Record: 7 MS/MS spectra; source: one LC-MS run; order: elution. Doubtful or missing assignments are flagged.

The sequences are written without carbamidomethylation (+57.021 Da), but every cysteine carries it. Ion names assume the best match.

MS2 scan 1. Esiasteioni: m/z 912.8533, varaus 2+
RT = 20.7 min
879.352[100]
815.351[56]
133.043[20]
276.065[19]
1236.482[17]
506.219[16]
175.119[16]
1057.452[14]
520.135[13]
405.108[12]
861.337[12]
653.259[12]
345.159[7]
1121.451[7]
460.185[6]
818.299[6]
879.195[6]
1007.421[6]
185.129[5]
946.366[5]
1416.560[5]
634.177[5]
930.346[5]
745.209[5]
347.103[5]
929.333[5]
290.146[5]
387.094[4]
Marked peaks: y1 at 175.119, y2 at 290.146, y4 at 506.219, y5 at 653.259, y7 at 879.352, y8 at 1007.421, y9 at 1121.451, y10 at 1236.482, b2 at 185.129, b3 at 345.159, b4 at 460.185, b7 at 818.299, b8 at 946.366, y7-CH4SO at 815.351, y7-H2O at 861.337, y9-CH4SO at 1057.452, y12-CH4SO at 1416.560, b8-NH3 at 929.333, int(CD) at 276.065, int(ACD) at 347.103, int(CDE-H2O) at 387.094, int(CDE) at 405.108, int(CDED) at 520.135, imm(C(cam)) at 133.043
Sequence: LACDEDNQPEM(+15.99)SEDR
Estimated confidence: 0.98
Monoisotopic mass: 1823.6938 Da
Precursor error: -1.0 ppm
Observed mass: 1823.692 Da

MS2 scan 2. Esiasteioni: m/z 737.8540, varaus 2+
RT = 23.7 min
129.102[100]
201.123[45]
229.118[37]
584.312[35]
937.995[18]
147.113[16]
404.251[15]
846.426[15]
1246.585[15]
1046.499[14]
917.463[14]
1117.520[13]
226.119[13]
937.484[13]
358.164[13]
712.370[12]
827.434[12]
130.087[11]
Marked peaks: y1 at 147.113, y3 at 404.251, y8 at 846.426, y9 at 917.463, y10 at 1046.499, y12 at 1246.585, b2 at 229.118, b3 at 358.164, y1-H2O at 129.102, y1-NH3 at 130.087, a2 at 201.123
Sequence: VEEAEANAAADKEK
Estimated confidence: 0.99
Monoisotopic mass: 1473.6947 Da
Precursor error: -0.9 ppm
Observed mass: 1473.693 Da

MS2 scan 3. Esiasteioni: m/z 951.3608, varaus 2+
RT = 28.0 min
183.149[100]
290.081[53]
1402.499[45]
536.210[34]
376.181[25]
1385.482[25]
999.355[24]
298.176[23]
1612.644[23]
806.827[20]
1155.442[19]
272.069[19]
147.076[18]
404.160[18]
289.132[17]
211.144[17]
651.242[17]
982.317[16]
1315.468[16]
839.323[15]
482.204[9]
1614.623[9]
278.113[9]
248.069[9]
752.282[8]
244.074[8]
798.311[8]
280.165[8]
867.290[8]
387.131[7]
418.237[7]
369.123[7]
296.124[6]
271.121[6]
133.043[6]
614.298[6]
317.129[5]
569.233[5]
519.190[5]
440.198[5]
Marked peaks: y3 at 376.181, y4 at 536.210, y5 at 651.242, y6 at 752.282, y7 at 839.323, y8 at 999.355, y10 at 1155.442, y11 at 1315.468, y12 at 1402.499, y14 at 1612.644, y14(2+) at 806.827, b2 at 290.081, b3 at 387.131, y4-NH3 at 519.190, y8-NH3 at 982.317, y12-NH3 at 1385.482, y14-NH3(2+) at 798.311, b2-H2O at 272.069, b3-H2O at 369.123, b4-H2O at 482.204, b5-H2O at 569.233, int(PI-CO) at 183.149, int(PI) at 211.144, int(SC) at 248.069, int(PIS-H2O) at 280.165, int(CK) at 289.132, int(PIS) at 298.176, int(CGV) at 317.129, int(DCK) at 404.160, int(PISCGV) at 614.298, imm(C(cam)) at 133.043
Sequence: ECPISCGVCSTDCKDN
Estimated confidence: 0.99
Monoisotopic mass: 1900.7060 Da
Precursor error: +0.6 ppm
Observed mass: 1900.707 Da

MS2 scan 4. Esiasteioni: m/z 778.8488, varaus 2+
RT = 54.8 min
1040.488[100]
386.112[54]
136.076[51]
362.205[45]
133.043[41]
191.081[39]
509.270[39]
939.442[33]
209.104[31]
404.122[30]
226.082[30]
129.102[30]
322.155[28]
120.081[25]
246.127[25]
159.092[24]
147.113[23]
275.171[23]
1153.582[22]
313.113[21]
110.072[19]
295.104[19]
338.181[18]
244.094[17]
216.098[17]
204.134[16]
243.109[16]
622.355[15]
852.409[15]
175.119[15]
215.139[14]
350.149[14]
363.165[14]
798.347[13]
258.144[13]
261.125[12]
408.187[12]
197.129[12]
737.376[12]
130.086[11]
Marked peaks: y1 at 147.113, y2 at 204.134, y3 at 275.171, b2 at 350.149, y1-H2O at 129.102, y1-NH3 at 130.086, y3-NH3 at 258.144, a2 at 322.155, imm(Y) at 136.076, imm(W) at 159.092
Sequence: YWEDQENAMLAGK picked at isotope +2
Estimated confidence: 0.55
Observed mass: 1555.683 Da (M+2 peak)

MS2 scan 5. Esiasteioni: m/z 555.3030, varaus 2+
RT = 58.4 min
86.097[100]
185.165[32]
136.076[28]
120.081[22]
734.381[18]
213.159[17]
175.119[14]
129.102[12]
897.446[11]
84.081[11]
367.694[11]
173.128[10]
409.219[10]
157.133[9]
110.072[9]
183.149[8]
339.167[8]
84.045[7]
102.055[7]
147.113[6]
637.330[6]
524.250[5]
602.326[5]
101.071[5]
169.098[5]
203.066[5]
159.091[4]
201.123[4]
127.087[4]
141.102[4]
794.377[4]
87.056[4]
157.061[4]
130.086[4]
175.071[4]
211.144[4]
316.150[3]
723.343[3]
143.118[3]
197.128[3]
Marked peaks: y1 at 175.119, y3 at 409.219, y4 at 524.250, y5 at 637.330, y6 at 734.381, y6(2+) at 367.694, y7 at 897.446, b2 at 213.159, a2 at 185.165, int(PL-CO) at 183.149, int(PL) at 211.144, imm(L/I) at 86.097, imm(Y) at 136.076
Sequence: IVYPLDYAR
Estimated confidence: 0.99
Monoisotopic mass: 1108.5917 Da
Precursor error: -0.2 ppm
Observed mass: 1108.591 Da

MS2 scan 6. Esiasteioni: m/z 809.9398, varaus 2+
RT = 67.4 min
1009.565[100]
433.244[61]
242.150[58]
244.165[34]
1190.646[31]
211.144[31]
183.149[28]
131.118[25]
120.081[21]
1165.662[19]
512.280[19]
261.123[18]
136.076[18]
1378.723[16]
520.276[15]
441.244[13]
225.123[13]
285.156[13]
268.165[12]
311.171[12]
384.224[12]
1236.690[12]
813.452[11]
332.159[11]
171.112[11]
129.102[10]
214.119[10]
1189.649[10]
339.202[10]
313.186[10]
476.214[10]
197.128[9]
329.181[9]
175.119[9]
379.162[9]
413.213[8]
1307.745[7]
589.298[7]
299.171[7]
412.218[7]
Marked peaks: y2 at 244.165, y11 at 1189.649, b2 at 242.150, b3 at 329.181, y1-H2O at 129.102, b2-NH3 at 225.123, b3-H2O at 311.171, b4-H2O at 412.218, imm(Y) at 136.076
Sequence: LQSTPYSELSIGVPK
Estimated confidence: 0.85
Monoisotopic mass: 1617.8614 Da
Precursor error: +2.3 ppm
Observed mass: 1617.865 Da

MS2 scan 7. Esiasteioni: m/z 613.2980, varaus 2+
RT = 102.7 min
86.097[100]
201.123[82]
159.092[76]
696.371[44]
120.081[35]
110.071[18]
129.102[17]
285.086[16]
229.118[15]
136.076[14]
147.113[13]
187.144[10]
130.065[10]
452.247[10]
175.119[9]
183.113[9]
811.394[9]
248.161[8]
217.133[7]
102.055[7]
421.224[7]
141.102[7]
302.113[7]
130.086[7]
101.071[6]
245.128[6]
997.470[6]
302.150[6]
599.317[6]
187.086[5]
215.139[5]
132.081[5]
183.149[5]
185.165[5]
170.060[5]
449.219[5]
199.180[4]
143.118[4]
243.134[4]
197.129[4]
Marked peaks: y1 at 147.113, y2 at 248.161, y4 at 452.247, y5 at 599.317, y6 at 696.371, y7 at 811.394, y8 at 997.470, b2 at 229.118, y1-H2O at 129.102, y1-NH3 at 130.086, a2 at 201.123, int(PF-CO) at 217.133, int(PF) at 245.128, int(WD) at 302.113, int(PFG) at 302.150, int(PFGF) at 449.219, imm(L/I) at 86.097, imm(F) at 120.081, imm(W) at 159.092
Sequence: DLWDPFGFTK
Estimated confidence: 0.99
Monoisotopic mass: 1224.5815 Da
Precursor error: -0.1 ppm
Observed mass: 1224.581 Da

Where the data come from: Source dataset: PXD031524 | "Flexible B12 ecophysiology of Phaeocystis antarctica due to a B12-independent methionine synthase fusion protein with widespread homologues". Source species: Phaeocystis antarctica. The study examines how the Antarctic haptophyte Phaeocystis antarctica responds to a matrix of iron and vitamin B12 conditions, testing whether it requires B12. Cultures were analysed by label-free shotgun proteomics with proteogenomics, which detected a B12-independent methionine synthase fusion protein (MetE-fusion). Protein cleavage by trypsin. The instrument in this experiment was Q Exactive.